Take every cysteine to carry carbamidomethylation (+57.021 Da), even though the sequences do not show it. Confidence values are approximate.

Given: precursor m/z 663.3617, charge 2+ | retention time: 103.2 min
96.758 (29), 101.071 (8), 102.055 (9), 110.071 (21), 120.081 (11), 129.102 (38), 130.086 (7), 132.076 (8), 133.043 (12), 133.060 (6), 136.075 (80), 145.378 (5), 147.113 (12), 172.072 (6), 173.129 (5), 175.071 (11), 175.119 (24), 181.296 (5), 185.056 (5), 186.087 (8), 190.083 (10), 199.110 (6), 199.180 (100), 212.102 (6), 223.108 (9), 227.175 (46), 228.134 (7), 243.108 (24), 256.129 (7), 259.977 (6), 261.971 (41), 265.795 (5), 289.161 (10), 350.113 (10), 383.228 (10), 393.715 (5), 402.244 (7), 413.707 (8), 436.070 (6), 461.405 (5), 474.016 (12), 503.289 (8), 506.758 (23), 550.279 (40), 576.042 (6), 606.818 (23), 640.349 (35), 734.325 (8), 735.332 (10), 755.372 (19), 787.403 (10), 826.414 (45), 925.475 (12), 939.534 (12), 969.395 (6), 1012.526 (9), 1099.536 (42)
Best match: ILSSVADHTLGGR
Probability correct: 0.99
Formula: C56H96N18O19
Monoisotopic mass: 1324.7099 Da
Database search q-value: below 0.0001
Neutral mass: 1324.709 Da
Order taken from the database: none
Annotation: H immonium = 110.071, int. SS = 175.071, y1 = 175.119, a2 = 199.180, b2 = 227.175, int. LGG = 228.134, y3 = 289.161, b4-H2O = 383.228, y4 = 402.244, y8²⁺ = 413.707, y5 = 503.289, y10²⁺ = 506.758, y11²⁺ = 550.279, y12²⁺ = 606.818, y6 = 640.349, y7 = 755.372, y8 = 826.414, y9 = 925.475, y10 = 1012.526, y11 = 1099.536

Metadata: Organism: Trichoplax sp. H2. Digestion: trypsin. MS/MS on Q Exactive, fragmentation by HCD.